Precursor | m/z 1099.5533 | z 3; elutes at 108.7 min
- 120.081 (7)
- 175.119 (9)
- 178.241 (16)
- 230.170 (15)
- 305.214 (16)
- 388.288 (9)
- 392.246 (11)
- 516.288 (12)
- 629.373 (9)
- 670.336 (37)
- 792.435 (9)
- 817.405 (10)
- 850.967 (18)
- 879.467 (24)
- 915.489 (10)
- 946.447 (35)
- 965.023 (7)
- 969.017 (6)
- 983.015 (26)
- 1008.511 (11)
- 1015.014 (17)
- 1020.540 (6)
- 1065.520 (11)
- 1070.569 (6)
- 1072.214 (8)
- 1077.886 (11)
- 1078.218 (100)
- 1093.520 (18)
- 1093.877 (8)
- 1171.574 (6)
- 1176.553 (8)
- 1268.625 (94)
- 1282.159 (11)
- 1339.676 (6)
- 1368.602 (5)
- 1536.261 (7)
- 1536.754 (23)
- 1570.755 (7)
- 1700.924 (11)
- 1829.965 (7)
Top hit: (tmtpro)-SYDFEFM(ox)QVEK(tmtpro)PYESYIGANVR (0.99)
Chemical formula: C138[13C]14H224N30[15N]4O45S; Calculated monoisotopic mass: 3295.6357 Da; Intensity explained: 77%; Protein's organism: Homo sapiens; Measured neutral mass: 3295.638 Da; Order taken from the database: Y2-D3, M7-Q8, G18-V21
Marked peaks: {"1078.218": "parent-CH4SO+++", "1268.625": "y11+", "670.336": "b3+", "946.447": "b5+", "879.467": "y8+", "850.967": "y12++", "1093.520": "b6+", "1015.014": "b11++", "305.214": "intact tag", "516.288": "y5+", "1065.520": "a6+", "1700.924": "y12+", "392.246": "b1+", "1008.511": "y9+", "817.405": "b4+", "915.489": "y13++", "175.119": "y1+", "629.373": "y6+", "792.435": "y7+", "1176.553": "b7-CH4SO+", "1093.877": "parent-NH3+++", "1829.965": "y13+", "120.081": "Imm-F", "965.023": "y14++", "1171.574": "y10+", "1020.540": "y15-NH3++", "1368.602": "b8+"}

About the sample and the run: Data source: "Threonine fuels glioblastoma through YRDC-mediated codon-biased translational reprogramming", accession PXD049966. The sample was obtained from Homo sapiens. Proteins were cut into peptides with trypsin. The instrument was Orbitrap Fusion Lumos, and the fragmentation method was HCD.